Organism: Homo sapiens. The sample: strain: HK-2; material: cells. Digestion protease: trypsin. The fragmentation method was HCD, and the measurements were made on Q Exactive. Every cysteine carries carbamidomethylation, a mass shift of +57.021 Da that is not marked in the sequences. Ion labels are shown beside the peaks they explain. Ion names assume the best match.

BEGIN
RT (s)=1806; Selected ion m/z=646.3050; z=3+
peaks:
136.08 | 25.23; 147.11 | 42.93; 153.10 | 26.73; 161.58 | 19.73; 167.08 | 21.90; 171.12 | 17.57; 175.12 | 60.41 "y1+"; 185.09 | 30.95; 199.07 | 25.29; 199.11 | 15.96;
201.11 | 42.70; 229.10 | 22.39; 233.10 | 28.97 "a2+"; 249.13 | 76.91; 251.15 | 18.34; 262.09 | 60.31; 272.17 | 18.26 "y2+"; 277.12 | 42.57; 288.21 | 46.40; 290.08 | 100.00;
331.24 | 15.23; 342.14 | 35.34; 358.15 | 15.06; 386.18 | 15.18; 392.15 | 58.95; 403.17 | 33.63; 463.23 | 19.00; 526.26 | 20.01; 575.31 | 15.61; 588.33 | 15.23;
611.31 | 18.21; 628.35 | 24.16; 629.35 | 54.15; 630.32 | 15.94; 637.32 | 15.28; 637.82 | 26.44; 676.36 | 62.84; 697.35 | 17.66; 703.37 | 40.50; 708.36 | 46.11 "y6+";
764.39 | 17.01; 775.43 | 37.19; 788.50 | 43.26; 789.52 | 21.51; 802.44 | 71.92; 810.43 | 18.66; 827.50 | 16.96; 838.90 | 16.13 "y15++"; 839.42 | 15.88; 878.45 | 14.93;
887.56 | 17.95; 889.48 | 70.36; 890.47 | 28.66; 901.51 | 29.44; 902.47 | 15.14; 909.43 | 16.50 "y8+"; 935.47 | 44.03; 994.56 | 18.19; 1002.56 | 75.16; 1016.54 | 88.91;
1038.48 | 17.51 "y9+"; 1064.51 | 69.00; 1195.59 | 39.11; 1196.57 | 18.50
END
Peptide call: EMPEDLALESNPSDHPR
Posterior probability: 90%
Next best: -
Molecular formula: C80H125N23O31S
Intensity explained: 10%
Cleavages seen: 6 of 16
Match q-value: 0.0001
Source protein: Cyclin-Y-like protein 1 (CCNYL1, Q8N7R7)
Precursor neutral mass: 1935.893 Da